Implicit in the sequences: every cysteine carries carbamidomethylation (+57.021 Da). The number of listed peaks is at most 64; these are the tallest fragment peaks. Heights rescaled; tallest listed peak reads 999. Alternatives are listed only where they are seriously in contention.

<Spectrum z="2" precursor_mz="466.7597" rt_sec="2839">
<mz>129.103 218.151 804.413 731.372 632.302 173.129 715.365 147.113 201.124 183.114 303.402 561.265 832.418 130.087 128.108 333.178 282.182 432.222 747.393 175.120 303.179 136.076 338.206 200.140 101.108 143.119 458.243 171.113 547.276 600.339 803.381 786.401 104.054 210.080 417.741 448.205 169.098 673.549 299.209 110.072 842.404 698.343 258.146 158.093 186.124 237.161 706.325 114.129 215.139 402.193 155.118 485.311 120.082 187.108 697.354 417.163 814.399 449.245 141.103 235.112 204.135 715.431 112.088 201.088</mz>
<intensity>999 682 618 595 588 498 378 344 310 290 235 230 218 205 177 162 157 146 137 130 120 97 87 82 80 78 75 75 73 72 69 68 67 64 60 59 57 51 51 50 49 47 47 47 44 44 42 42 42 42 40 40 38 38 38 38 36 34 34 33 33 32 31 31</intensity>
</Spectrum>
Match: KGLSVDDAK
Conf.: 99%
PTMs: none
Chemical formula: C39H69N11O15
Calculated monoisotopic mass: 931.4975 Da
Bonds covered: 8 of 8
Protein match: Acyl-CoA binding protein 5 (Acbp5, Q9VSP9)
Protein positions: 59-67
Protein's organism: Drosophila melanogaster
Observed mass: 931.505 Da
Identified fragments:
101.108 a1
129.103 y1-H2O
130.087 y1-NH3
147.113 y1
169.098 b2-NH3
186.124 b2
200.140 y2-H2O
201.124 y2-NH3
218.151 y2
258.146 int. GLS
282.182 b3-NH3
299.209 b3
333.178 y3
417.163 int. SVDD
448.205 y4
458.243 prec-NH3++
485.311 b5
547.276 y5
600.339 b6
697.354 b7-H2O
698.343 b7-NH3
715.365 b7
747.393 y7
786.401 b8
804.413 y8
Probably mixed in: VTVAEEGAR (2+), giving y1 175.120, y3 303.179, y4 432.222, y5 561.265, y6 632.302, y7 731.372, y8 832.418

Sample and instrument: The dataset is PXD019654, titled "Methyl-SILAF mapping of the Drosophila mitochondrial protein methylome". Origin (species): Drosophila melanogaster. Protease: trypsin. Fragmentation mode: HCD.